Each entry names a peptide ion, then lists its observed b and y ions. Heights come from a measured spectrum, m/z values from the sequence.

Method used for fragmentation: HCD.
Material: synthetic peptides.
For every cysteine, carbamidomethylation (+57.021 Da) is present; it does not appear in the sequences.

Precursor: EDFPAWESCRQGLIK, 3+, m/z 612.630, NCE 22
peak_mz 147.113; I 1; id y(1)
peak_mz 245.077; I 12; id b(2)
peak_mz 392.145; I 3; id b(3)
peak_mz 481.266; I 5; id y(8)++
peak_mz 545.787; I 19; id y(9)++
peak_mz 638.827; I 27; id y(10)++
peak_mz 674.346; I 27; id y(11)++
peak_mz 722.872; I 100; id y(12)++
peak_mz 796.406; I 17; id y(13)++
peak_mz 853.920; I 4; id y(14)++

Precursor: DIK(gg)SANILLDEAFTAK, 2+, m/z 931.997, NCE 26
peak_mz 147.113; I 3; id y(1)
peak_mz 218.150; I 6; id y(2)
peak_mz 229.118; I 3; id b(2)
peak_mz 319.198; I 11; id y(3)
peak_mz 466.266; I 11; id y(4)
peak_mz 471.256; I 60; id b(3)
peak_mz 537.303; I 9; id y(5)
peak_mz 558.288; I 10; id b(4)
peak_mz 629.325; I 11; id b(5)
peak_mz 666.346; I 10; id y(6)
peak_mz 699.367; I 1; id b(12)++
peak_mz 743.368; I 5; id b(6)
peak_mz 781.373; I 24; id y(7)
peak_mz 817.941; I 100; id y(14)++
peak_mz 856.452; I 24; id b(7)
peak_mz 874.483; I 10; id y(15)++
peak_mz 894.457; I 31; id y(8)
peak_mz 969.536; I 12; id b(8)
peak_mz 1007.541; I 64; id y(9)
peak_mz 1082.620; I 8; id b(9)
peak_mz 1120.625; I 18; id y(10)
peak_mz 1197.647; I 3; id b(10)
peak_mz 1234.668; I 32; id y(11)
peak_mz 1305.705; I 29; id y(12)
peak_mz 1326.690; I 2; id b(11)
peak_mz 1392.737; I 76; id y(13)
peak_mz 1397.727; I 4; id b(12)
peak_mz 1544.796; I 3; id b(13)
peak_mz 1634.875; I 3; id y(14)
peak_mz 1645.843; I 2; id b(14)

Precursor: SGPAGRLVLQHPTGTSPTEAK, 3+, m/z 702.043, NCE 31
peak_mz 147.113; I 19; id y(1)
peak_mz 218.150; I 38; id y(2)
peak_mz 490.288; I 4; id b(10)++
peak_mz 494.751; I 54; id y(10)++
peak_mz 558.817; I 46; id b(11)++
peak_mz 563.280; I 15; id y(11)++
peak_mz 632.325; I 4; id y(6)
peak_mz 657.867; I 4; id b(13)++
peak_mz 733.373; I 4; id y(7)
peak_mz 736.902; I 4; id b(15)++
peak_mz 738.426; I 12; id b(8)
peak_mz 780.418; I 15; id b(16)++
peak_mz 790.394; I 23; id y(8)
peak_mz 851.510; I 19; id b(9)
peak_mz 879.468; I 8; id b(18)++
peak_mz 891.442; I 23; id y(9)
peak_mz 943.990; I 27; id b(19)++
peak_mz 979.568; I 88; id b(10)
peak_mz 988.495; I 100; id y(10)
peak_mz 1116.627; I 46; id b(11)
peak_mz 1125.553; I 4; id y(11)

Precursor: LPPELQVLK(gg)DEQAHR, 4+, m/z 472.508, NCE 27
peak_mz 175.119; I 7; id y(1)
peak_mz 211.144; I 15; id b(2)
peak_mz 312.178; I 7; id y(2)
peak_mz 320.662; I 3; id y(5)++
peak_mz 370.860; I 5; id y(8)+++
peak_mz 378.175; I 5; id y(6)++
peak_mz 383.215; I 12; id y(3)
peak_mz 403.883; I 3; id y(9)+++
peak_mz 437.239; I 13; id b(4)
peak_mz 499.244; I 34; id y(7)++
peak_mz 511.274; I 10; id y(4)
peak_mz 527.278; I 3; id y(12)+++
peak_mz 550.324; I 12; id b(5)
peak_mz 555.786; I 52; id y(8)++
peak_mz 559.629; I 100; id y(13)+++
peak_mz 591.980; I 35; id y(14)+++
peak_mz 605.320; I 31; id y(9)++
peak_mz 640.316; I 8; id y(5)
peak_mz 669.350; I 8; id y(10)++
peak_mz 678.382; I 12; id b(6)
peak_mz 725.892; I 16; id y(11)++
peak_mz 755.343; I 23; id y(6)
peak_mz 777.451; I 8; id b(7)
peak_mz 790.413; I 9; id y(12)++
peak_mz 838.939; I 3; id y(13)++
peak_mz 997.481; I 7; id y(7)
peak_mz 1110.565; I 2; id y(8)

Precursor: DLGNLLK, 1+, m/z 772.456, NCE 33
peak_mz 147.113; I 15; id y(1)
peak_mz 229.118; I 36; id b(2)
peak_mz 260.197; I 31; id y(2)
peak_mz 286.140; I 15; id b(3)
peak_mz 373.281; I 25; id y(3)
peak_mz 400.183; I 92; id b(4)
peak_mz 487.324; I 12; id y(4)
peak_mz 513.267; I 100; id b(5)
peak_mz 544.345; I 21; id y(5)
peak_mz 626.351; I 13; id b(6)
peak_mz 657.429; I 26; id y(6)

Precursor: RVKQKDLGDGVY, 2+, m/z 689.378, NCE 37
peak_mz 182.081; I 41; id y(1)
peak_mz 256.177; I 21; id b(2)
peak_mz 281.150; I 9; id y(2)
peak_mz 378.230; I 29; id b(6)++
peak_mz 384.272; I 30; id b(3)
peak_mz 434.772; I 30; id b(7)++
peak_mz 463.283; I 37; id b(8)++
peak_mz 512.330; I 23; id b(4)
peak_mz 520.796; I 36; id b(9)++
peak_mz 549.307; I 100; id b(10)++
peak_mz 598.841; I 72; id b(11)++
peak_mz 640.425; I 45; id b(5)
peak_mz 755.452; I 98; id b(6)
peak_mz 868.536; I 22; id b(7)
peak_mz 925.558; I 23; id b(8)
peak_mz 1040.585; I 39; id b(9)
peak_mz 1097.606; I 40; id b(10)